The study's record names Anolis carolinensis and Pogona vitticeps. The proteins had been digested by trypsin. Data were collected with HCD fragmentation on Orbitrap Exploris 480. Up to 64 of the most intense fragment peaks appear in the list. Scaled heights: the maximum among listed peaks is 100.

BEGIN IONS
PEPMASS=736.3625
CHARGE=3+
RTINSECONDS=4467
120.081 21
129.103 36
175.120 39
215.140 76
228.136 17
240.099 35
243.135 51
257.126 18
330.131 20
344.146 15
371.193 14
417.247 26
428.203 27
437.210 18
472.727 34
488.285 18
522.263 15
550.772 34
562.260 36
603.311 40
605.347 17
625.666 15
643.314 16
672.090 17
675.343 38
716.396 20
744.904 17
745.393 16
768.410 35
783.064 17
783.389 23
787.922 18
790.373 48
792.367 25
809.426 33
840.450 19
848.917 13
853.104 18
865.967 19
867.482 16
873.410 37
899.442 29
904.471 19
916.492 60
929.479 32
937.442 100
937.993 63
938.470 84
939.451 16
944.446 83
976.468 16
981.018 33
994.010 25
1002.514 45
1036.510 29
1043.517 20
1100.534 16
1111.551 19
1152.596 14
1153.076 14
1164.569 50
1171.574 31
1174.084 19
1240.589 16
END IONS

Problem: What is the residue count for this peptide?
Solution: Residues: 22.

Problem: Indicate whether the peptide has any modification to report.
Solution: None to report.

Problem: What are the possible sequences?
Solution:
#1 RGTGGVDTEAVGAVFDISNADR	0.99

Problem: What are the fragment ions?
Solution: 175.12 y(1); 562.26 y(5); 675.34 y(6); 790.37 y(7); 937.44 y(8); 1036.51 y(9); 1164.57 y(11); 643.31 b(7); 873.41 b(9); 437.21 b(9)++; 944.45 b(10); 472.73 b(10)++; 1043.52 b(11); 522.26 b(11)++; 1100.53 b(12); 550.77 b(12)++; 1171.57 b(13); 428.20 b(9)-H2O++; 228.14 AVG internal; 120.08 Imm-F